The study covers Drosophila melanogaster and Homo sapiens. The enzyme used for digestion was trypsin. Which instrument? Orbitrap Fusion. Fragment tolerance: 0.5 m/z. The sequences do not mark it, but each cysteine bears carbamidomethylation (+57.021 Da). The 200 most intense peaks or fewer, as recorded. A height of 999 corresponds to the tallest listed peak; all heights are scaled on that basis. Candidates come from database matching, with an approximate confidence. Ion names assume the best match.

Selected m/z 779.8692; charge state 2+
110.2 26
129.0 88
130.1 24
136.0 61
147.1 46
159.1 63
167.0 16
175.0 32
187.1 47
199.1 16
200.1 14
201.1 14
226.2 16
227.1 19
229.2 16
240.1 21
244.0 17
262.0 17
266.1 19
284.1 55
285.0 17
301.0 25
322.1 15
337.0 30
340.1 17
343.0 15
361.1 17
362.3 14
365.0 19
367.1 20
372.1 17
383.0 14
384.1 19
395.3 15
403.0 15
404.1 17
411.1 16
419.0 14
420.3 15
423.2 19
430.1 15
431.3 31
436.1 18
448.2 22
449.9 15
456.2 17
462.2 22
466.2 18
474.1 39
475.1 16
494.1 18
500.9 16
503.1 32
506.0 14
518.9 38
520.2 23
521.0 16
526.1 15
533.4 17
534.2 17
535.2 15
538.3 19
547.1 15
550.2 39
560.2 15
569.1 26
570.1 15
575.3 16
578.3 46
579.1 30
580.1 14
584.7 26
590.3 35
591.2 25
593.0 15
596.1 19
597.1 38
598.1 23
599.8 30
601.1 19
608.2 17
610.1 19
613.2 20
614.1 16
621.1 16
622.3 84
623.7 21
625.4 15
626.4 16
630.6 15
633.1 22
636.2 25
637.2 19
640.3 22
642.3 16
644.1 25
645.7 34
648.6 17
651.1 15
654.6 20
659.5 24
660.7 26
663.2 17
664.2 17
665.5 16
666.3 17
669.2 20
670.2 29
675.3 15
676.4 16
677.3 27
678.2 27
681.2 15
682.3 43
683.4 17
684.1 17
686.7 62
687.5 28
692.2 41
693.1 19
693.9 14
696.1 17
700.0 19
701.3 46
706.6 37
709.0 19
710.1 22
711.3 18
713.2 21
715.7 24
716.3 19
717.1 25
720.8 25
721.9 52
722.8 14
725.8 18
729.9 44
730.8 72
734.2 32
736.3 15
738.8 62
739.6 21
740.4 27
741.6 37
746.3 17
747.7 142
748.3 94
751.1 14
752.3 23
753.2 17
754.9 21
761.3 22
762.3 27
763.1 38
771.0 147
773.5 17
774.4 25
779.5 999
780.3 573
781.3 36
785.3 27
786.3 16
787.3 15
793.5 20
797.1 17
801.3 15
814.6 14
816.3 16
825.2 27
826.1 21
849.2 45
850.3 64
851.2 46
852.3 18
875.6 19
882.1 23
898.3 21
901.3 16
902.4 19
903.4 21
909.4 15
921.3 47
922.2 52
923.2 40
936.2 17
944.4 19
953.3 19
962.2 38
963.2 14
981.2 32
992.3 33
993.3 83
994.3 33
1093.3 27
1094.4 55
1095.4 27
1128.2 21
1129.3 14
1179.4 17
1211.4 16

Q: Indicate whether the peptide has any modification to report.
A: Yes. Modification(s): oxidation on M12.

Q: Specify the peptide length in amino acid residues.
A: 14 residues long.

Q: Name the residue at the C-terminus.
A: K (lysine).

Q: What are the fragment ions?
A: 771.0 -> precursor-18^2, 129.0 -> y1-18, 622.3 -> y11^2, 159.1 -> a2, 686.7 -> y12^2, 284.1 -> y2, 187.1 -> b2, 147.1 -> y1, 578.3 -> y4, 849.2 -> y7, 734.2 -> y6, 431.3 -> y3, 825.2 -> b8, 677.3 -> y5, 403.0 -> b4

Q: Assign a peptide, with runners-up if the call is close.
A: SVESGHLDGVFM(ox)HK
Match probability: 99%
Also possible: none close

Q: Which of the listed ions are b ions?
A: b2, b4 and b8.

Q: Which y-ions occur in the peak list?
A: y1, y2, y3, y4, y5, y6, y7, y11 and y12.